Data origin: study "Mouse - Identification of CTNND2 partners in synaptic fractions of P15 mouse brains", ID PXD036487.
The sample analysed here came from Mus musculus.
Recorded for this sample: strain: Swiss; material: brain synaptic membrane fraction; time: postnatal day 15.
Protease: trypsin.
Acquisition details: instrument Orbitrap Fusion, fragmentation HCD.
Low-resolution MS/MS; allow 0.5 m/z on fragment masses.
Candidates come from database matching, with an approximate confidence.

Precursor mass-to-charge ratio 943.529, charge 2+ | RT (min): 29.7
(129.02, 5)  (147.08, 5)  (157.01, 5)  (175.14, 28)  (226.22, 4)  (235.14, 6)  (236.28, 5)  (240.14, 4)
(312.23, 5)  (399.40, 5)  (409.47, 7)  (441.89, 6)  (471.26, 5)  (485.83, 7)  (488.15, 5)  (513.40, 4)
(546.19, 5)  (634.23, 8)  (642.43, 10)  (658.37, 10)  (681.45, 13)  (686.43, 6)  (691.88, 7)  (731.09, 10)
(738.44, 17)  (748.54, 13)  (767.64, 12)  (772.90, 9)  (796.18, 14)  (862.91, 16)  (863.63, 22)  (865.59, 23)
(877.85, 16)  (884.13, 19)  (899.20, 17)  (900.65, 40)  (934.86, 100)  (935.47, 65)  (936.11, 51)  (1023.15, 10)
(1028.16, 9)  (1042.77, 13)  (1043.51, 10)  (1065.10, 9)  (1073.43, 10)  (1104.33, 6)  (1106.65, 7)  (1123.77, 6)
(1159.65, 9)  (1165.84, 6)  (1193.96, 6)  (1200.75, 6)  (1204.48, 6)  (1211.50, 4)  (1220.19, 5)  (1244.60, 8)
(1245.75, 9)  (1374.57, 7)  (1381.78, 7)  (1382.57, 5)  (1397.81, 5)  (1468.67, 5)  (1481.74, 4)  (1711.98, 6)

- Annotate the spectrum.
  175.14 = y(1) | 312.23 = y(2) | 399.40 = y(3) | 1244.60 = y(10) | 865.59 = y(15)++ | 513.40 = b(5) | 642.43 = b(6) | 1374.57 = b(12) | 157.01 = y(1)-H2O | 681.45 = y(5)-NH3 | 1043.51 = y(8)-NH3 | 1073.43 = b(10)-H2O | 129.02 = a(1) | 934.86 = p-H2O++ | 935.47 = p-NH3++

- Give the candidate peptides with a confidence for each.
  1. RITAAEALKHPWISHR (99%)

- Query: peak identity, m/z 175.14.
  Peak at m/z 175.14, assigned y(1): the last residue (R), charge 1+.

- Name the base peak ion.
  Peak at m/z 934.86, assigned p-H2O++: the whole peptide after loss of water.